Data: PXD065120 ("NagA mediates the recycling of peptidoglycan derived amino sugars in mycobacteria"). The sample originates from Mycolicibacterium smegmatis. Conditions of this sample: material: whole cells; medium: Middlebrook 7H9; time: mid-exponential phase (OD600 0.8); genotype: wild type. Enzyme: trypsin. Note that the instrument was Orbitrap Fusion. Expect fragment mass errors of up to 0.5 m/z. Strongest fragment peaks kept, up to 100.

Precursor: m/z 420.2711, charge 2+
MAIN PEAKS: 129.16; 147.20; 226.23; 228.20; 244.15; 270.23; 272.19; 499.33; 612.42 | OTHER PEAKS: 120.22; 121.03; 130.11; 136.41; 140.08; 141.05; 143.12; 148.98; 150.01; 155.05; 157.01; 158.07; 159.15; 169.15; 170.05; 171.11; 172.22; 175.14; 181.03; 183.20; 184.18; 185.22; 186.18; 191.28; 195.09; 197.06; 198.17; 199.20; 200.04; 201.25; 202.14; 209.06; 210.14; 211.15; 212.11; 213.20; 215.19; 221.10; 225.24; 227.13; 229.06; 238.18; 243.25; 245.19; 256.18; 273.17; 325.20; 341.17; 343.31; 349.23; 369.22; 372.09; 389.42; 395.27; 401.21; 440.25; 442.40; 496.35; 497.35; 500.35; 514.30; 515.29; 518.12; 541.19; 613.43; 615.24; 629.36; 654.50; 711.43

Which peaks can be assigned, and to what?
y2: 244.15
b2 or y1-H2O: 129.16
y5: 499.33
y2-H2O: 226.23
b3: 228.20
y1: 147.20
y6: 612.42
b4: 341.17
y3: 343.31
y5 isotope: 500.35
y6 isotope: 613.43

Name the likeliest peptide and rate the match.
GAVLGVVPK
Posterior probability: 99%

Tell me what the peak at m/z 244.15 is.
The ion observed at m/z 244.15 is y2. It represents the last 2 residues (PK), charge 1+.

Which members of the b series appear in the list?
b3 and b4.

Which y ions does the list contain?
y1, y2, y3, y5 and y6.

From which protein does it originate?
Glutamine-dependent NAD(+) synthetase (nadE, I7GDU2), residues 113 to 121.